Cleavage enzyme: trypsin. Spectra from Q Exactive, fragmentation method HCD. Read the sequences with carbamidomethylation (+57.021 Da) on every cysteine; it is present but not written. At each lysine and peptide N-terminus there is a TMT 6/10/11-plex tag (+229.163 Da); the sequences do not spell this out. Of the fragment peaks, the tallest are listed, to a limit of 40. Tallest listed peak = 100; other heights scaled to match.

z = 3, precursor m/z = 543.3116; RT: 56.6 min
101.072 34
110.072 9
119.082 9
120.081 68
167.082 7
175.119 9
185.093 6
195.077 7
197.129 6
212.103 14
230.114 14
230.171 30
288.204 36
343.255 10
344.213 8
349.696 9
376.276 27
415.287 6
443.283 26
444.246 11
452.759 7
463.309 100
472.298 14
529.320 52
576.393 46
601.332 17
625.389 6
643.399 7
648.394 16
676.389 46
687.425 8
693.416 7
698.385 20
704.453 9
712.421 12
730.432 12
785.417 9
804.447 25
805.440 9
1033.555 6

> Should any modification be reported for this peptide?
No, nothing to report.

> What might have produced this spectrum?
NVVTSLSPPTDLR
Confidence in the match: 0.99

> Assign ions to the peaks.
175.119 -> y1; 230.171 -> cleaved tag; 288.204 -> y2; 344.213 -> b1; 349.696 -> y6²⁺; 415.287 -> a2; 443.283 -> b2; 601.332 -> y5; 625.389 -> b4-H2O; 643.399 -> b4; 698.385 -> y6; 712.421 -> b5-H2O; 730.432 -> b5; 785.417 -> y7

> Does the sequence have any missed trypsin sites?
Missed cleavages: none.